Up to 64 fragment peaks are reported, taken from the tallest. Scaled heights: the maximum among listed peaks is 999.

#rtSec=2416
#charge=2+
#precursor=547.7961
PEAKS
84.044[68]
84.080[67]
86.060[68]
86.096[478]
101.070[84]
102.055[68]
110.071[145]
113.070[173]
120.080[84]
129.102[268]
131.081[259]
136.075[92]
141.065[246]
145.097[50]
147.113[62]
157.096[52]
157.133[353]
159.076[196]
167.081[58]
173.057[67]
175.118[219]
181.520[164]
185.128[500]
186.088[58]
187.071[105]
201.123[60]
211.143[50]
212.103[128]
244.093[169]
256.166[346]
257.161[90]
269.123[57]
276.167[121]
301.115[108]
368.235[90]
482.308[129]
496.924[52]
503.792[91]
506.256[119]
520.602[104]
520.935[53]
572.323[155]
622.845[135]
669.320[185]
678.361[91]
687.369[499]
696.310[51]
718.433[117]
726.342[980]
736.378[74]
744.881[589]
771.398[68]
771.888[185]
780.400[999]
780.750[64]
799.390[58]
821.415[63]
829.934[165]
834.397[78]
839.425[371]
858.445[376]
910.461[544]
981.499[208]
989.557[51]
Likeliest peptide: LAALGYTETR [confident, 99%]
PTMs: none
Precursor error: +0.8 ppm
Explained intensity: 40%
Bonds covered: 8 of 9
From protein: DnaJ domain-containing protein (TGME49_226068, A0A125YK57)
Position in protein: 337-346
Stretches of unproven order: T7-E8
Fragment annotation: 84.044: imm(E-H2O), 86.096: imm(L/I), 102.055: imm(E), 136.075: imm(Y), 157.133: a2+, 175.118: y1+, 185.128: b2+, 256.166: b3+, 276.167: y2+, 506.256: y4+, 669.320: y5+, 726.342: y6+, 821.415: y7-H2O+, 839.425: y7+, 910.461: y8+, 981.499: y9+

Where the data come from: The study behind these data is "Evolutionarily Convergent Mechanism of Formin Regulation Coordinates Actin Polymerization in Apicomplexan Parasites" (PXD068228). This sample is of Toxoplasma gondii ME49 origin. The digest was prepared with trypsin. Instrument of acquisition: Orbitrap Eclipse.